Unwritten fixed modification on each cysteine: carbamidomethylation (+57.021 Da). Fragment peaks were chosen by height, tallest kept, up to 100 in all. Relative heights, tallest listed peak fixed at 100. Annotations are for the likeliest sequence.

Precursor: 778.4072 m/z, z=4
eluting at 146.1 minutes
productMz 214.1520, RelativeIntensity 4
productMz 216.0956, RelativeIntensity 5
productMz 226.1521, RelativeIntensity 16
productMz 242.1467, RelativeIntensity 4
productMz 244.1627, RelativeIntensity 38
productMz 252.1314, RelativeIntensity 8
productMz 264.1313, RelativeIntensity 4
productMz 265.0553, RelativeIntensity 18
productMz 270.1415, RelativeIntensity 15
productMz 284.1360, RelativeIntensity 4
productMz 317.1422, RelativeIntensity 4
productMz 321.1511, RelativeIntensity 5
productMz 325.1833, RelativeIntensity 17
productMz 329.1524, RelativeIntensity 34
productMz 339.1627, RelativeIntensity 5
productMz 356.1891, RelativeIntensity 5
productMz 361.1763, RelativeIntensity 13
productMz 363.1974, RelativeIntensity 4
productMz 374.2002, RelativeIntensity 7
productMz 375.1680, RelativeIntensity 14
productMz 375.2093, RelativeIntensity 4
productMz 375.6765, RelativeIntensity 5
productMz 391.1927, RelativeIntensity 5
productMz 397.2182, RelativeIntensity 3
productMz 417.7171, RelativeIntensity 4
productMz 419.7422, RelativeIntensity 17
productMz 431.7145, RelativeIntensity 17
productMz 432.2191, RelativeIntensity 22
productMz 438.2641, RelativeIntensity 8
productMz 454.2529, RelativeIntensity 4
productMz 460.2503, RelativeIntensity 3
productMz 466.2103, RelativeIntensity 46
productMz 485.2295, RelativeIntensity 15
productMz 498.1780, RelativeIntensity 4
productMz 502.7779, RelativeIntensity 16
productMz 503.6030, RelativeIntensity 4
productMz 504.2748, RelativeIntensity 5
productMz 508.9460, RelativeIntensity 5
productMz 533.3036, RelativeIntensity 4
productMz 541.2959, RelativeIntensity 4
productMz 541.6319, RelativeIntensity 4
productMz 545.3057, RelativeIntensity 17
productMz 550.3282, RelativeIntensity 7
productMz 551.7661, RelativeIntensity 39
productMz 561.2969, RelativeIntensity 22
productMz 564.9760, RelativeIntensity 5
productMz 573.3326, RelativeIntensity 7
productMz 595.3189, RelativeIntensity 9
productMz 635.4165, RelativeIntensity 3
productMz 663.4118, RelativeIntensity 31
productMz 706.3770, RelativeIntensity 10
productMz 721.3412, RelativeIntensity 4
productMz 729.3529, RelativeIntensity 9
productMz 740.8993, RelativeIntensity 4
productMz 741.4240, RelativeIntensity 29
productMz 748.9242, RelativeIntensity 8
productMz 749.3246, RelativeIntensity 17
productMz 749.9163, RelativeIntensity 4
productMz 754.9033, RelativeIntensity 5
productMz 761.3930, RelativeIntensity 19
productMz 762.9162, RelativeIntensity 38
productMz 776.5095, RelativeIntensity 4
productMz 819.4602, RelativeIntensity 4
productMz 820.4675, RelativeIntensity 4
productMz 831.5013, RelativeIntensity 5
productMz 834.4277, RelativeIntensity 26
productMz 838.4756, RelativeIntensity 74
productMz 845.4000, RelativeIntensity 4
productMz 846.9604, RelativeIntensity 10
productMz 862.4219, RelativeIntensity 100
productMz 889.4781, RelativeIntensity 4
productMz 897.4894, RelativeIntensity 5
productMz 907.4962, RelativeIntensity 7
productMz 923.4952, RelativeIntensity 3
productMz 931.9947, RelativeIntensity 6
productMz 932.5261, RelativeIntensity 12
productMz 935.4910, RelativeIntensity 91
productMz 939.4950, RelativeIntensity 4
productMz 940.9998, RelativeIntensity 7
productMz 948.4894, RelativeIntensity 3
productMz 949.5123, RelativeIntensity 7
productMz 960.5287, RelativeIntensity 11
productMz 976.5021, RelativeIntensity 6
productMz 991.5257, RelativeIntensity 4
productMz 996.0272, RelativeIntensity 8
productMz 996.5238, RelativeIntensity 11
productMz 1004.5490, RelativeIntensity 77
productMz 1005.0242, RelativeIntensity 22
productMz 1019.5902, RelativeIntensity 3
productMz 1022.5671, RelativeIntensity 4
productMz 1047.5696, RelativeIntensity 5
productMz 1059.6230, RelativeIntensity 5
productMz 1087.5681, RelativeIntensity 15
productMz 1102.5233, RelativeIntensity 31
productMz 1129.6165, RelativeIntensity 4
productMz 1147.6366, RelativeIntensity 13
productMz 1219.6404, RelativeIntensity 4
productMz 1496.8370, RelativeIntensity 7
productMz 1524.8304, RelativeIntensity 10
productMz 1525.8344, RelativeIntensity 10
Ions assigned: 244.16 [y2], 432.22 [y4], 545.31 [y5], 741.42 [y7], 838.48 [y8], 419.74 [y8^2], 1102.52 [y10], 551.77 [y10^2], 329.15 [b3], 466.21 [b4], 862.42 [b7], 431.71 [b7^2], 1087.57 [b9], 363.20 [b9^3], 706.38 [b12^2], 1524.83 [b13], 762.92 [b13^2], 508.95 [b13^3], 541.30 [b14^3], 846.96 [b15^2], 564.98 [b15^3], 897.49 [b16^2], 941.00 [b17^2], 1005.02 [b18^2], 226.15 [y2-18], 907.50 [y9-98], 454.25 [y9-98^2], 1004.55 [y10-98], 502.78 [y10-98^2], 1219.64 [y12-98], 845.40 [b7-17], 931.99 [b17-18^2], 996.03 [b18-18^2], 996.52 [b18-17^2], 834.43 [a7], 1496.84 [a13], 214.15 [internal QI-28], 216.10 [internal SQ], 242.15 [internal QI], 252.13 [internal PAT-18], 265.06 [internal PS[+79.9663]], 270.14 [internal PAT], 284.14 [internal PW], 317.14 [internal TSQ], 325.18 [internal PVQ], 397.22 [internal PWI], 438.26 [internal PVQI], 485.23 [internal PATSQ], 550.33 [internal PKPVQ], 595.32 [internal PPVLGM], 663.41 [internal PKPVQI], 541.63 [b14^3 M+1], 1525.83 [b13 M+1]
Assignment: RGDHPWIPKPVQIPATSQPS[+79.9663]PPVLGMPK - confident, 99%
Calculated monoisotopic mass: 3109.5936 Da
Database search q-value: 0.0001
Protein match: Microtubule-associated protein 6 (Map6, Q63560)
Position in protein: 166-193
Taxon: Rattus norvegicus
Measured neutral mass: 3109.600 Da

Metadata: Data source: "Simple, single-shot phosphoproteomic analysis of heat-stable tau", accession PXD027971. The study's record names Macaca mulatta and Rattus norvegicus. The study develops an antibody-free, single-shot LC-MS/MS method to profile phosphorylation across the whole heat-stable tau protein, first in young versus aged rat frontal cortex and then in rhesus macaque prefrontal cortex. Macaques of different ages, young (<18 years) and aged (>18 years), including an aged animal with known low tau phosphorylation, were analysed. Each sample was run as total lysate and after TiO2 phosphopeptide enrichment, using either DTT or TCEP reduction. The protease used was trypsin. Measured on Q Exactive.